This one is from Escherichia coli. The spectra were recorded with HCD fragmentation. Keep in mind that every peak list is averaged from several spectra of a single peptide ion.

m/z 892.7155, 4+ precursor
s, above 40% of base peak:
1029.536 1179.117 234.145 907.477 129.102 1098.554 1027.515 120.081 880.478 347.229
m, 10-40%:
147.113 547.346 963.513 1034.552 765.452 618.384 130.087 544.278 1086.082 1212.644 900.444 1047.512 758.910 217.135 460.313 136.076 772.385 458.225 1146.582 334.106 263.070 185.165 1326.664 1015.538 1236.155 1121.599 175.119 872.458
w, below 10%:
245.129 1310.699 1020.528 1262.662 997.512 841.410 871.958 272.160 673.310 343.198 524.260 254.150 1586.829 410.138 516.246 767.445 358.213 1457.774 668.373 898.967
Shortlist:
#1 KVDDNTVQFVLTRPEAPFLADLAM[Oxidation]DFASILSK, probability 99%
Mods: oxidation on M24 | Chemical formula: C161H255N39O50S | Share of listed intensity explained: 89% | Bond coverage: 24 of 31 | Source protein: Dipeptide-binding protein (dppA, P23847) | Location: 157-188 | Protein's organism: Escherichia coli
Peak assignments:
1029.536	b18++
1179.117	b21++
234.145	y2+
907.477	b16++
129.102	y1-H2O+
1098.554	y10+
1027.515	y9+
120.081	imm F
880.478	y8+
347.229	y3+
147.113	y1+
547.346	y5+
963.513	y9-CH4SO+
1034.552	y10-CH4SO+
765.452	y7+
618.384	y6+
130.087	y1-NH3+
544.278	int PFLAD
1086.082	b19++
900.444	b8+
1047.512	b9+
758.910	b13++
217.135	int PF-CO
460.313	y4+
772.385	b7+
458.225	b4+
1146.582	b10+
334.106	int AM[Oxidation]D
263.070	int M[Oxidation]D
1326.664	y12+
1121.599	b20++
872.458	a8+
245.129	int PF
1020.528	b18-H2O++
1262.662	b23-NH3++
871.958	b15++
272.160	int ASI
673.310	b6+
343.198	b3+
524.260	b9++
254.150	int ASI-H2O
410.138	int M[Oxidation]DF
358.213	int PFL
898.967	b16-NH3++